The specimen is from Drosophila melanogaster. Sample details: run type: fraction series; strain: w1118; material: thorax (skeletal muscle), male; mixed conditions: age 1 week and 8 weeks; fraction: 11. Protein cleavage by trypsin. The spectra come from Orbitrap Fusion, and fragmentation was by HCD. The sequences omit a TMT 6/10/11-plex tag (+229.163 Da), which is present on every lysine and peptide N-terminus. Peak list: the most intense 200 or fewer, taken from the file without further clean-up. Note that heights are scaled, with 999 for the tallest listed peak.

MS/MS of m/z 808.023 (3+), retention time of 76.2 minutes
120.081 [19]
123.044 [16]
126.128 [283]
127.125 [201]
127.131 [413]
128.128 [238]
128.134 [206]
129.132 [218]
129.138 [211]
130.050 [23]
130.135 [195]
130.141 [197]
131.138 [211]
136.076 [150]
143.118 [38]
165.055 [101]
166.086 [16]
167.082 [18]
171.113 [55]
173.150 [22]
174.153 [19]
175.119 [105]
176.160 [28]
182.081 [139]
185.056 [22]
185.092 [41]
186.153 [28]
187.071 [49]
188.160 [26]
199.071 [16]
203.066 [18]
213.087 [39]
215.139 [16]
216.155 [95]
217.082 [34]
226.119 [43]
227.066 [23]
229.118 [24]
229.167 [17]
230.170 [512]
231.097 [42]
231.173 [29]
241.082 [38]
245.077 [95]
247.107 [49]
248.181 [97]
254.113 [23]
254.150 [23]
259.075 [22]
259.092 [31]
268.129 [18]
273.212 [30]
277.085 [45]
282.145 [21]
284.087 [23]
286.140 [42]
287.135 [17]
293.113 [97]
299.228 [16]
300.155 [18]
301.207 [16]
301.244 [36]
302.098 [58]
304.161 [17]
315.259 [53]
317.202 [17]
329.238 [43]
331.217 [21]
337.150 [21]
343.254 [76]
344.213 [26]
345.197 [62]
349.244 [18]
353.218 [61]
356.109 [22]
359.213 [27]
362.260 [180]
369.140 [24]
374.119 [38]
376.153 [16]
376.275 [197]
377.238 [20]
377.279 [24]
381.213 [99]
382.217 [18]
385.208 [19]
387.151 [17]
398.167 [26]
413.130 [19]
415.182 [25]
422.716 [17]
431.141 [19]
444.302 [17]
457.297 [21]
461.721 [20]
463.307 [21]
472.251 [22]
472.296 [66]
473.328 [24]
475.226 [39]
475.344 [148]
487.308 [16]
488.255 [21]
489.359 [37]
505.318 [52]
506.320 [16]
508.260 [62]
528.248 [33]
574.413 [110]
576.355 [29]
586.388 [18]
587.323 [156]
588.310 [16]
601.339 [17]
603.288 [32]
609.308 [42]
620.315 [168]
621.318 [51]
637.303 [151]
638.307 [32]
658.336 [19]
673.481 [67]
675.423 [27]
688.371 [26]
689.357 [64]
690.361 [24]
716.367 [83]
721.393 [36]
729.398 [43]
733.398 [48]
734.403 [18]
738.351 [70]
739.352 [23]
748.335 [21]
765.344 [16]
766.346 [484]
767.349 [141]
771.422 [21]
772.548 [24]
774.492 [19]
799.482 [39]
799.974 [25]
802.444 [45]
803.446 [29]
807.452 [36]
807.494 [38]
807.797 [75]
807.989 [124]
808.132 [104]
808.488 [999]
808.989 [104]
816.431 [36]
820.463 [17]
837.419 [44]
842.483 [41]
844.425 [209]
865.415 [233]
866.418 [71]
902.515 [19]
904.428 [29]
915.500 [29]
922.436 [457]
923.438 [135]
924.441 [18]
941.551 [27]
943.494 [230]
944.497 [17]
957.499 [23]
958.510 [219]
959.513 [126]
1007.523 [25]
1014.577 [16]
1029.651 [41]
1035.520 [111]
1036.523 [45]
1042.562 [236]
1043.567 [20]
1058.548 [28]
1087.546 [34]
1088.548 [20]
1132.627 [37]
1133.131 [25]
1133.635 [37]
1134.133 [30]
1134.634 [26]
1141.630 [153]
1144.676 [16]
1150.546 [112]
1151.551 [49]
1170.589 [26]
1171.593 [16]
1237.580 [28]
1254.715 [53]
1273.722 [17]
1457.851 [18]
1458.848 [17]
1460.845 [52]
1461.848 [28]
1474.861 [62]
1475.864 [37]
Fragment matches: y1 +Y at 182.081 | b1 +D at 345.197 | b2 +Y at 508.260 | b3 +E at 637.303 | b4 +E at 766.346 | b5 +V at 865.415 | b6 +G at 922.436 | b7 +I at 1035.520 | b8 +D at 1150.546 | b9 +S at 1237.580 | y2-18 at 293.113 | b4-18 at 748.335 | b6-18 at 904.428 | a1 at 317.202 | a3 at 609.308 | a4 at 738.351 | a5 at 837.419 | a7 at 1007.523 | int(EVG-18) at 268.129 | int(ELG-18) at 282.145 | int(GED-18) at 284.087 | int(EVG) at 286.140 | int(ELG) at 300.155 | int(GED) at 302.098 | int(EDE-18) at 356.109 | int(EDE) at 374.119 | int(VGID) at 385.208 | int(EEVG) at 415.182 | int(GEDE) at 431.141 | immonium Y at 136.076 | tag ion at 230.170 | reporter ion at 126.128 | reporter ion at 127.125 | reporter ion at 127.131 | reporter ion at 128.128 | reporter ion at 128.134 | reporter ion at 129.132 | reporter ion at 129.138 | reporter ion at 130.135 | reporter ion at 130.141 | reporter ion at 131.138 | tag ion+i at 231.173 | b3+i at 638.307 | a4+i at 739.352 | b4+i at 767.349 | b5+i at 866.418 | b6+i at 923.438 | b6+2i at 924.441 | b7+i at 1036.523 | b8+i at 1151.551
Putative peptide: DYEEVGIDSTTELGEDEEY
Estimated confidence: 99%
Share of listed intensity explained: 43%
Taxon: Drosophila melanogaster
Measured neutral mass: 2421.047 Da
Order not shown by the fragments: T10-E18